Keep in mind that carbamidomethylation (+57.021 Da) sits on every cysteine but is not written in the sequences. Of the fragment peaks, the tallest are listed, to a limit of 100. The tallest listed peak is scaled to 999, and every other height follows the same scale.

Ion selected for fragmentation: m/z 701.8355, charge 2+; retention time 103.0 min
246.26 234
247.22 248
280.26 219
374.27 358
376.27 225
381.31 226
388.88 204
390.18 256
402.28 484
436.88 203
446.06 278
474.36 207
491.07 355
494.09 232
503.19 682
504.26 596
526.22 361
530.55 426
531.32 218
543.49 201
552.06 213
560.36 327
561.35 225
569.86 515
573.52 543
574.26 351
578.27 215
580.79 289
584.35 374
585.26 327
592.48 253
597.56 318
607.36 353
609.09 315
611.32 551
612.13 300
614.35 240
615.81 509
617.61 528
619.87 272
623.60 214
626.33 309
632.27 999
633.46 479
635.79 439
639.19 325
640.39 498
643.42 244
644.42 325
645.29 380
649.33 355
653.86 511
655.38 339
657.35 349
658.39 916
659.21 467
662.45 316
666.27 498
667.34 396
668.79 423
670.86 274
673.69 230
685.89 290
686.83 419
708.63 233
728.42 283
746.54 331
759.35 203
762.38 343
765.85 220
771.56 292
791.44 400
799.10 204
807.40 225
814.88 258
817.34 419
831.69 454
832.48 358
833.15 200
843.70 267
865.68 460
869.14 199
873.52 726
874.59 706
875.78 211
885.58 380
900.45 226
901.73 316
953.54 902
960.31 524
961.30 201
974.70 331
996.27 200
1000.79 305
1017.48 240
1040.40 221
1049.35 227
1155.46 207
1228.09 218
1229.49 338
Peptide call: (+42.01)-MDLQQLEEQAR
Estimated confidence: 99%
Alternatives: none close
Modifications: acetylation on the N-terminus
Chemical formula: C57H95N17O22S
Theoretical neutral mass: 1401.6558 Da
Mass error: +0.4 ppm
Share of listed intensity explained: 19%
Bond coverage: 7 of 10
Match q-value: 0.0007
Protein: Exocyst complex component 3 (Sec6, Q9V8K2)
Protein positions: 1-11
Precursor neutral mass: 1401.656 Da
Assigned peaks:
- 246.26: y2
- 503.19: y4
- 632.27: y5
- 873.52: y7
- 1229.49: y10
- 402.28: b3
- 658.39: b5
- 771.56: b6
- 900.45: b7
- 614.35: y5-H2O
- 728.42: y6-NH3
- 374.27: y3 or a3
- 633.46: y5 13C
- 659.21: b5 13C

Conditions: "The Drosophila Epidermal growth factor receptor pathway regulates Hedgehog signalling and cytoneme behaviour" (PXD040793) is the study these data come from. Derived from Drosophila melanogaster. Recorded for this sample: material: whole larvae; genotype: act-Gal4, Gal80ts > UAS-Ihog-RFP; treatment: RFP-Trap pull-down of Ihog-RFP; time: 18 h transgene expression; extract: RFP-Trap immunoprecipitate. The digestion used trypsin. The spectra come from LTQ Orbitrap Velos, and fragmentation was by CID. Fragments were measured at unit resolution, so match them within 0.5 m/z.